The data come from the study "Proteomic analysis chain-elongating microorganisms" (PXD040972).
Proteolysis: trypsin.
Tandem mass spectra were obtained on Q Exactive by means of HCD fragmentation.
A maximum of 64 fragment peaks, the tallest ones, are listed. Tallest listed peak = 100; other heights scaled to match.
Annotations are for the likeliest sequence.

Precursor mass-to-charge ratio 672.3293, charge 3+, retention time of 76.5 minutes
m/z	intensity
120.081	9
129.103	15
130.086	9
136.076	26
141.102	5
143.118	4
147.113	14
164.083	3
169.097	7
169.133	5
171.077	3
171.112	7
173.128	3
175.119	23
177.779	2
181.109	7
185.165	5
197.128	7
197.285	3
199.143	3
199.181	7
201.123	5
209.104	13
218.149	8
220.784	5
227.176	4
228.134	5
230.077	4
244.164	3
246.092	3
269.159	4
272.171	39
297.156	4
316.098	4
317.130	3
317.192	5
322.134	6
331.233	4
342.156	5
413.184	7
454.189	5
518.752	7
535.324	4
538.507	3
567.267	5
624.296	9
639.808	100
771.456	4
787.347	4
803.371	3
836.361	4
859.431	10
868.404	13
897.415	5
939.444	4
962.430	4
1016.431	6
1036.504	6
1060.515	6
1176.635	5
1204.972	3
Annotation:
y1 147.113
y2 218.149
y3 331.233
y5 535.324
y7 771.456
b2 209.104
b4 454.189
b5 567.267
b6 624.296
b7 787.347
b9 1016.431
y1-18 129.103
y1-17 130.086
y2-17 201.123
b3-18 322.134
a2 181.109
AMN internal 317.130
HGF internal 342.156
imm(F) 120.081
imm(Y) 136.076
Plausible peptides:
- HAMNLGYNDVEVHGFIAK	confident, 99%
PTMs: none | Chemical formula: C90H135N25O26S | Calculated monoisotopic mass: 2013.9731 Da | Explained intensity: 32% | Precursor neutral mass: 2013.966 Da | Order not shown by the fragments: H1-A2, M3-N4, N8-D9, V10-E11, V12-H13, G14-F15